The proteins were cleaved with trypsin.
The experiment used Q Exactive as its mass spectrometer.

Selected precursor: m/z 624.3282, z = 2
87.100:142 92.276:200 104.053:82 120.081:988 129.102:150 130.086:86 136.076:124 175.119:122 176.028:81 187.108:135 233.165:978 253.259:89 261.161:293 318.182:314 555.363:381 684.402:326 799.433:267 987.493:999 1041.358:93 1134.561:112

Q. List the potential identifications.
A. IFGMDEPLGLR
Match confidence: 0.99
Lower-ranked matches: -

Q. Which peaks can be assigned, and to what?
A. {"175.119": "y1", "555.363": "y5", "684.402": "y6", "799.433": "y7", "987.493": "y9", "1134.561": "y10", "261.161": "b2", "318.182": "b3", "233.165": "a2", "104.053": "imm M", "120.081": "imm F"}

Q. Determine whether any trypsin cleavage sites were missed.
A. Zero.

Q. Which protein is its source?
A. Acetyl-coa carboxylase (ACC, B5YMF5, Thalassiosira pseudonana), residues 708 to 718; the same sequence is also encoded elsewhere (other genes: 1).